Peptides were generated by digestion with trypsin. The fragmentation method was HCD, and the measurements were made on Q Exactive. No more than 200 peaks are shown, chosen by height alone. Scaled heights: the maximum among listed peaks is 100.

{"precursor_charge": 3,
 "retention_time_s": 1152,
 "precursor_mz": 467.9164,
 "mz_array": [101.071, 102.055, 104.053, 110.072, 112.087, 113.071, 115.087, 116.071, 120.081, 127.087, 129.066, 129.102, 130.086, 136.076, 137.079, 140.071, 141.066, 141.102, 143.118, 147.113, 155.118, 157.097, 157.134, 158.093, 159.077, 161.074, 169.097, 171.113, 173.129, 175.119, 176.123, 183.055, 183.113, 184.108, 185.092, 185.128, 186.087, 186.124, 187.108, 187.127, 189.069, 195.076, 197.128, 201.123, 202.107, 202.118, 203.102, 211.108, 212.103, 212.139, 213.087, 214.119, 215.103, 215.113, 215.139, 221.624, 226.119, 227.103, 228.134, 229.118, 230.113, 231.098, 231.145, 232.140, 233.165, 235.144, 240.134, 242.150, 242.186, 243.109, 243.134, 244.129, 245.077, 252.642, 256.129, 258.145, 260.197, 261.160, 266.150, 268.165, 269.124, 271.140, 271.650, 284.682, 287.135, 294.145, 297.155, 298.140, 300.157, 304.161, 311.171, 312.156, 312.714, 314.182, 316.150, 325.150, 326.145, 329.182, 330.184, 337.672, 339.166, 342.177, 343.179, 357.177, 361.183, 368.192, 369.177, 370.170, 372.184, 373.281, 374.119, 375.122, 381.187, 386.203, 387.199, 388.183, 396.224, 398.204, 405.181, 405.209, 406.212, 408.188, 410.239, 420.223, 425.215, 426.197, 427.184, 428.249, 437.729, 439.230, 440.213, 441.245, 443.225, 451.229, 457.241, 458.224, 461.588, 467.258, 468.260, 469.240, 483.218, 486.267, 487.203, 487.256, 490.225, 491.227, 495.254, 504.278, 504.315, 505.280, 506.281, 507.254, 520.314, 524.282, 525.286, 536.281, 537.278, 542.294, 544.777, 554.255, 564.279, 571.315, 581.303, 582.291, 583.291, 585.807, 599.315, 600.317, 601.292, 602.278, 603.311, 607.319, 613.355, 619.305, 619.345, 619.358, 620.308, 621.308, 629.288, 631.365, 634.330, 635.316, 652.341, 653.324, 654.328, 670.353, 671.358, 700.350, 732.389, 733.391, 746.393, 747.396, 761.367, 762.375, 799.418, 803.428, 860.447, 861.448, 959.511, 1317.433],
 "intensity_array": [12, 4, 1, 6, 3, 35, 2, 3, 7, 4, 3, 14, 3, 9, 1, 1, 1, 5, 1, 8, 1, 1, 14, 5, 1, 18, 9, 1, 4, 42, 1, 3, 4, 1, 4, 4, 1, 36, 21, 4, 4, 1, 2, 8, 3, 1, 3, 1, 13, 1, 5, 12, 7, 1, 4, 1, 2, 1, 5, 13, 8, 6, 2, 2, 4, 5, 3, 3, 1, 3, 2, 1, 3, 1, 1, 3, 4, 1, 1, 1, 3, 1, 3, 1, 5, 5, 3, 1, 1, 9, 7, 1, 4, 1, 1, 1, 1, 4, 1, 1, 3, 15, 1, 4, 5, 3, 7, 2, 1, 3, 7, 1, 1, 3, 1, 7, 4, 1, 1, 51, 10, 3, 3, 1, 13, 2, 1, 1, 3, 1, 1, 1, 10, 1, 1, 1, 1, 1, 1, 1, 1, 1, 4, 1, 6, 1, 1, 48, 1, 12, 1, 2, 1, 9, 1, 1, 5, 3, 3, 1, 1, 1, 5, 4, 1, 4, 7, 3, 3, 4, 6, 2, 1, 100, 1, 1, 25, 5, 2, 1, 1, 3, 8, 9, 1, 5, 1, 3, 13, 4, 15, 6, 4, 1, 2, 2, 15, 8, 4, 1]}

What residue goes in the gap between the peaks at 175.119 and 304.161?
Between the peaks lies a gap of 129.042, matching glutamate (E), for which the residue mass is 129.043.

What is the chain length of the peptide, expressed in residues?
Length: 13 residues.

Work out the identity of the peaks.
101.07 -> immonium Q; 102.06 -> immonium E; 112.09 -> immonium R-NH3; 129.07 -> internal-GA; 129.10 -> internal-VG-CO; 157.10 -> internal-VG; 157.13 -> internal-AI-CO; 158.09 -> y1-NH3; 173.13 -> internal-TV-CO; 175.12 -> y1; 176.12 -> y1 isotope; 183.11 -> internal-TV-H2O; 185.13 -> internal-AI; 186.12 -> a2; 187.11 -> internal-DV-CO; 187.13 -> a2 isotope; 201.12 -> internal-TV; 202.12 -> internal-QT-CO; 203.10 -> internal-TE-CO; 212.10 -> internal-QT-H2O; 213.09 -> internal-TE-H2O; 214.12 -> b2; 215.10 -> internal-DV; 228.13 -> internal-VQ; 229.12 -> internal-ID; 230.11 -> internal-QT; 231.10 -> internal-TE; 240.13 -> internal-TVG-H2O; 242.15 -> internal-GAI; 244.13 -> y4-NH3 2+; 252.64 -> y4 2+; 258.15 -> internal-TVG; 287.14 -> y2-NH3; 298.14 -> internal-DVT-H2O; 300.16 -> internal-AID; 304.16 -> y2; 311.17 -> internal-VQT-H2O; 314.18 -> a3; 316.15 -> internal-DVT; 325.15 -> b3-NH3; 329.18 -> internal-VQT; 330.18 -> internal-VQT isotope; 342.18 -> b3; 343.18 -> b3 isotope; 357.18 -> internal-GAID; 386.20 -> internal-QTVG; 387.20 -> y3-H2O; 388.18 -> y3-NH3; 405.21 -> y3; 406.21 -> y3 isotope; 425.22 -> b4-H2O; 426.20 -> b4-NH3; 428.25 -> internal-VQTV; 443.23 -> b4; 486.27 -> y4-H2O; 487.26 -> y4-NH3; 504.28 -> y4; 505.28 -> y4 isotope; 506.28 -> y4 2nd isotope; 524.28 -> b5-H2O; 525.29 -> b5-H2O isotope; 542.29 -> b5; 581.30 -> b6-H2O; 582.29 -> b6-NH3; 583.29 -> b6-NH3 isotope; 585.81 -> y11-H2O 2+; 599.32 -> b6; 600.32 -> b6 isotope; 601.29 -> y5-H2O; 602.28 -> y5-NH3; 619.31 -> y5; 620.31 -> y5 isotope; 621.31 -> y5 2nd isotope; 652.34 -> b7-H2O; 653.32 -> b7-NH3; 654.33 -> b7-NH3 isotope; 670.35 -> b7; 671.36 -> b7 isotope; 732.39 -> y6; 733.39 -> y6 isotope; 803.43 -> y7; 860.45 -> y8; 861.45 -> y8 isotope; 959.51 -> y9

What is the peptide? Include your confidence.
NVQTVGAIDVTER - high, 99%

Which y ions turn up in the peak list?
y1, y2, y3, y4, y5, y6, y7, y8 and y9.

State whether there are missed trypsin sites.
Missed cleavages: none.